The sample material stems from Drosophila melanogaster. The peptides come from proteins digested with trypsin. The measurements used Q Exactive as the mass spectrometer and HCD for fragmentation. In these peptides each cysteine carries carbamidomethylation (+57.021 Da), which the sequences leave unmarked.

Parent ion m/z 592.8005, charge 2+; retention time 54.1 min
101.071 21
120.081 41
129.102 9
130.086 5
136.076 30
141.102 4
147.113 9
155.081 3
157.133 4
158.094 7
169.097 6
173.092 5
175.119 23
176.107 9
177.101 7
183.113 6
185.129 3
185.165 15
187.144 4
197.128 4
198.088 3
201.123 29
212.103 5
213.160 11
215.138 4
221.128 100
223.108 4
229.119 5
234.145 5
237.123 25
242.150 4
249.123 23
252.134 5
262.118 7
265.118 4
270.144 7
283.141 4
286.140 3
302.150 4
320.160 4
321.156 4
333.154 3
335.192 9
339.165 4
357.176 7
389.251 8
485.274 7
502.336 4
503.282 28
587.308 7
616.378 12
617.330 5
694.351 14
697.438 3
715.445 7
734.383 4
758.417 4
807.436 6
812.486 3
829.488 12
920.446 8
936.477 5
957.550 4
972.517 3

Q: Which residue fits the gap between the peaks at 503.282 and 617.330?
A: It works out to 114.048, which fits asparagine (N) (residue mass 114.043).

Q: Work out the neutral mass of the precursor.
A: First m/z − 1.00728, then × 2: 1183.586 Da.

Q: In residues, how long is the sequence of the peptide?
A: Residues: 11.

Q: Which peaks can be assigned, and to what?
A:
m/z 147.113: y_1 +K
m/z 234.145: y_2 +S
m/z 335.192: y_3 +T
m/z 503.282: y_5 +PA
m/z 617.330: y_6 +N
m/z 936.477: y_9 +ATF
m/z 249.123: b_2 +TF
m/z 320.160: b_3 +A
m/z 129.102: y_1-18
m/z 130.086: y_1-17
m/z 485.274: y_5-18
m/z 302.150: b_3-18
m/z 221.128: a_2
m/z 252.134: int PAT-18
m/z 270.144: int PAT
m/z 283.141: int NPA
m/z 357.176: int PATS
m/z 120.081: imm F

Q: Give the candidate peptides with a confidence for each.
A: TFATFNPATSK
Chance of being right: 99%

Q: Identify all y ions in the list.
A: y1, y2, y3, y5, y6 and y9.